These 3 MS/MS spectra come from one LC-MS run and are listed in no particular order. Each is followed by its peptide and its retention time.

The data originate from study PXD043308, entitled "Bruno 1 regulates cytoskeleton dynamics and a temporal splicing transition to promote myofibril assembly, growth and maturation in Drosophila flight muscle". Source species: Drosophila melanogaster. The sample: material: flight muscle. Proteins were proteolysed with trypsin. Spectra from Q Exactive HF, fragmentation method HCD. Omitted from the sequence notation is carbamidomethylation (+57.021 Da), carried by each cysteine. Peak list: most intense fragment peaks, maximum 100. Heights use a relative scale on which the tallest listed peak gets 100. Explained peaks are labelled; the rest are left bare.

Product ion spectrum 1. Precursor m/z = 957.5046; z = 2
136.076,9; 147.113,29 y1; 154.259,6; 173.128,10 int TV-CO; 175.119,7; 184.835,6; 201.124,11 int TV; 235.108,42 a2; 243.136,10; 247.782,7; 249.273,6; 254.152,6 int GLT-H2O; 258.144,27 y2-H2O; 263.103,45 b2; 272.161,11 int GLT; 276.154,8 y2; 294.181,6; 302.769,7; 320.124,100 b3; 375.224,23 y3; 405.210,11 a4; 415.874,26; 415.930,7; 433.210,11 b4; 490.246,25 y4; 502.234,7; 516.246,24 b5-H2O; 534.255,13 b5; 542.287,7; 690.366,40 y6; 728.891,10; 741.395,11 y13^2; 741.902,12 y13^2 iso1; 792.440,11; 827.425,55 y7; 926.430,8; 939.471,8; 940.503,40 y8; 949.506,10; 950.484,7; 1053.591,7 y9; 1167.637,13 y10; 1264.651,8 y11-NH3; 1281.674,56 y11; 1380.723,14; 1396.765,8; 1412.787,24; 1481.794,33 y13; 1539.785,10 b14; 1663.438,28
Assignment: DFGLTVNNLLHSIDVEK
Estimated probability: 99%
RT: 78.1 min

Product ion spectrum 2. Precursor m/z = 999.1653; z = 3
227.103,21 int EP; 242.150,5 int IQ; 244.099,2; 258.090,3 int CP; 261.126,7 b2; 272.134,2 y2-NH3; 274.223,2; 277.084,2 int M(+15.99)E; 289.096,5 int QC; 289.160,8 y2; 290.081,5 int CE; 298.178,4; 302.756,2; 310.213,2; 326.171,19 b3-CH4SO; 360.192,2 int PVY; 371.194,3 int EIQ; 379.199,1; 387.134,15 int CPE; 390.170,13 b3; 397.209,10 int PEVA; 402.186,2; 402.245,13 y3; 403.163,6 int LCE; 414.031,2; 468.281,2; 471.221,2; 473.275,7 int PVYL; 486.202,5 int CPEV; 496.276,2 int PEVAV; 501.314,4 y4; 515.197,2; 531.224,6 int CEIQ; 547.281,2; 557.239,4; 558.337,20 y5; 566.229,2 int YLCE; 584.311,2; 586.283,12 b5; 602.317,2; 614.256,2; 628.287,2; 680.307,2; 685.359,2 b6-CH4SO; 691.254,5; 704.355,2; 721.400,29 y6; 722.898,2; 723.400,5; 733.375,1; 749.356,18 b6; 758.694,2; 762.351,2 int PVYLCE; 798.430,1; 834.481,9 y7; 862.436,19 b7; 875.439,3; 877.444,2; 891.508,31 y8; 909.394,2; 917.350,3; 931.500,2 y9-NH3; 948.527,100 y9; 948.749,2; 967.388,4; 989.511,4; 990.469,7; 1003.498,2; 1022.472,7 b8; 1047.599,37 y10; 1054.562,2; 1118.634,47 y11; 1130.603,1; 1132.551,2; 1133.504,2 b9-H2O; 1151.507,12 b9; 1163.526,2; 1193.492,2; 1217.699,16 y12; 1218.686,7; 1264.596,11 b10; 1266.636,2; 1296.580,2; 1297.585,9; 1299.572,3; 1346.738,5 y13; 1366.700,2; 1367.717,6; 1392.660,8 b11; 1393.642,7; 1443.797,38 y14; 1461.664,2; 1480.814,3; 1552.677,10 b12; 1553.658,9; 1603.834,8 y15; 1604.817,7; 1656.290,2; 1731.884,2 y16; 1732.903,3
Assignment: LM(+15.99)EPVYLCEIQCPEVAVGGIYGVLNR
Estimated probability: 99%
RT: 80.0 min

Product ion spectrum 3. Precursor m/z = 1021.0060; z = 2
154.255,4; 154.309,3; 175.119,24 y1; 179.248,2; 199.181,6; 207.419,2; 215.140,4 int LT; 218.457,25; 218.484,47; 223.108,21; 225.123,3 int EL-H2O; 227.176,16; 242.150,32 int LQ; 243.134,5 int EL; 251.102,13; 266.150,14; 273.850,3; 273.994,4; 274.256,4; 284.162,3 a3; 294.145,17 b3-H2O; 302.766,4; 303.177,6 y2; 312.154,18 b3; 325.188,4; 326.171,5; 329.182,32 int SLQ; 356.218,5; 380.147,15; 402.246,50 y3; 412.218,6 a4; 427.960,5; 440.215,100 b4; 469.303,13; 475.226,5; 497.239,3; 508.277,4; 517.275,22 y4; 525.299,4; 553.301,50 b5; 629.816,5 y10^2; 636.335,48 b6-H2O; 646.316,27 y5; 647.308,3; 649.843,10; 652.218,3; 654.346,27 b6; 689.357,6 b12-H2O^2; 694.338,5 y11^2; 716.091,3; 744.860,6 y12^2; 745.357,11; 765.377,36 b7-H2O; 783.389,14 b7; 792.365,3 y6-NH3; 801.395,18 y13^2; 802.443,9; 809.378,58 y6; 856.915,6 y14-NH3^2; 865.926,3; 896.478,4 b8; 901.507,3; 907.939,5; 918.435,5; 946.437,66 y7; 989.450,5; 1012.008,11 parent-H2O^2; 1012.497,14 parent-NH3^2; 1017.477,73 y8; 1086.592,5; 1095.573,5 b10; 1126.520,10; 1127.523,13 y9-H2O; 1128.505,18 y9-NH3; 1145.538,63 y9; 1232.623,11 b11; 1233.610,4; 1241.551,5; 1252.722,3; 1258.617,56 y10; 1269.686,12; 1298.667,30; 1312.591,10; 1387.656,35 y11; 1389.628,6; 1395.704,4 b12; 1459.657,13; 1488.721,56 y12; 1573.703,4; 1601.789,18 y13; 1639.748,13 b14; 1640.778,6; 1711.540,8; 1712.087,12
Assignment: (-17.03)-QSLQLTELQAHYEDVQR
Estimated probability: 99%
Likely also present: LLIEIFADHAGQSGGGEQAK (2+, m/z 1021.02): b2 227.176, b4 469.303, y10 918.435, y12 1126.520, y13 1241.551, y14 1312.591, y15 1459.657
RT: 62.8 min